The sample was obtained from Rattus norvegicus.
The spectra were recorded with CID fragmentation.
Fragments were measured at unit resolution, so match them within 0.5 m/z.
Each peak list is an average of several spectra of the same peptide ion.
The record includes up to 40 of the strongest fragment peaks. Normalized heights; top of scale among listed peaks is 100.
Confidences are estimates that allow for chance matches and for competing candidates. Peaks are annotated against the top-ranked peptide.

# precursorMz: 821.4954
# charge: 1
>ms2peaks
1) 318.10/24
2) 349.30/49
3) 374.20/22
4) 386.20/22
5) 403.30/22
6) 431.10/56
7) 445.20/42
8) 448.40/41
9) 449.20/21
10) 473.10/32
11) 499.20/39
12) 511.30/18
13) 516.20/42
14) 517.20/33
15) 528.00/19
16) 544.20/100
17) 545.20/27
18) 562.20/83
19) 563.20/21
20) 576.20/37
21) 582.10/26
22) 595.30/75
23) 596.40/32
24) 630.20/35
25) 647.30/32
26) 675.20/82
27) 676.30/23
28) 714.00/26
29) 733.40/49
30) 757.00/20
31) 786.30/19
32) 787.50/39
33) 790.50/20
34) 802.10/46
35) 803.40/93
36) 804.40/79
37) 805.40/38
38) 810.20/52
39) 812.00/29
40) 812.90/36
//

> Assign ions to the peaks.
349.30: y(3) | 595.30: y(5) | 374.20: b(3) | 473.10: b(4) | 544.20: b(5) | 675.20: b(6) | 445.20: a(4) | 516.20: a(5) | 647.30: a(6) | 803.40: p-18 | 545.20: b(5) M+1 | 596.40: y(5) M+1 | 676.30: b(6) M+1

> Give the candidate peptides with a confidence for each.
LIFVAMK - secure

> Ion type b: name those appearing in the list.
b3, b4, b5 and b6.

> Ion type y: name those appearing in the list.
y3 and y5.

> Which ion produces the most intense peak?
m/z 544.20 = b(5); the first 5 residues (LIFVA), charge 1+.

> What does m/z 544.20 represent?
The identity of the m/z 544.20 peak is b(5): the first 5 residues (LIFVA), charge 1+.